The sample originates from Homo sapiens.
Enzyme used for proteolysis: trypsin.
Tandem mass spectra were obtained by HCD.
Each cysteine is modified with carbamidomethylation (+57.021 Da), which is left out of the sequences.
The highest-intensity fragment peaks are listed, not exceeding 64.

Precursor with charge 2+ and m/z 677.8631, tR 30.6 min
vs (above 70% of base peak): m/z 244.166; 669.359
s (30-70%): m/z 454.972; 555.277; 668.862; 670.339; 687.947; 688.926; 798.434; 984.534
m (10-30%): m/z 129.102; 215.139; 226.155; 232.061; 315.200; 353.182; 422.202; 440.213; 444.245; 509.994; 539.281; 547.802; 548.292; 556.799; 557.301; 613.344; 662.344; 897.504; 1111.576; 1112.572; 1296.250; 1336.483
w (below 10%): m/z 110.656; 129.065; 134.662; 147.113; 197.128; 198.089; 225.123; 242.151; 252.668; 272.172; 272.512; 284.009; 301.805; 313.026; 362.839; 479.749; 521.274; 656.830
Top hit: ELQSVKPQ(deam)EAPK
Confidence: very high
Mods: deamidation on Q8; Precursor mass error: -1.7 ppm; Matched intensity: 69%; Bond coverage: 10 of 11; Species: Homo sapiens; Residues whose order the peaks leave open: P7-Q8
Assigned peaks: 147.11 (y(1)); 244.17 (y(2)); 315.20 (y(3)); 444.25 (y(4)); 670.34 (y(6)); 798.43 (y(7)); 897.50 (y(8)); 984.53 (y(9)); 556.80 (y(10)^2); 613.34 (y(11)^2); 1111.58 (b(10)); 129.10 (y(1)-H2O); 226.16 (y(2)-H2O); 555.28 (y(5)-H2O); 547.80 (y(10)-H2O^2); 548.29 (y(10)-NH3^2); 225.12 (b(2)-H2O); 353.18 (b(3)-H2O); 440.21 (b(4)-H2O); 539.28 (b(5)-H2O); 215.14 (a(2)); 668.86 (parent-H2O^2); 669.36 (parent-NH3^2); 242.15 (LQ internal); 1112.57 (b(10) iso1)